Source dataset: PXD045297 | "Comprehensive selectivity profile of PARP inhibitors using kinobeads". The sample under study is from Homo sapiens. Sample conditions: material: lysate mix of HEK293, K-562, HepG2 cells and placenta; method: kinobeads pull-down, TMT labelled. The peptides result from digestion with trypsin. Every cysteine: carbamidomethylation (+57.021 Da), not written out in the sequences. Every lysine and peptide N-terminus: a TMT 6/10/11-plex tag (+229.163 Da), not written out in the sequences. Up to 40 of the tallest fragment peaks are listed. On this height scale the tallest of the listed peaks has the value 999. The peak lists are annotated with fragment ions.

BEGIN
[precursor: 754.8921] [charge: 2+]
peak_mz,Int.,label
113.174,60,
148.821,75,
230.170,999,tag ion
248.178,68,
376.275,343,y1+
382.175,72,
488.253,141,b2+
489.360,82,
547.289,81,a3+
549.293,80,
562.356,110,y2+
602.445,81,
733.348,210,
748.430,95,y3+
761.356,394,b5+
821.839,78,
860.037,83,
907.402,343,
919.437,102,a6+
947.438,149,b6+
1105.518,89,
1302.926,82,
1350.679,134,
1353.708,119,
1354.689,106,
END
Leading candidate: EESGEWWK
Est. probability: 0.98
Formula: C64[13C]8H103N13[15N]2O20; Theoretical neutral mass: 1507.7713 Da; Share of listed intensity explained: 58%; Protein's organism: Homo sapiens; Measured neutral mass: 1507.770 Da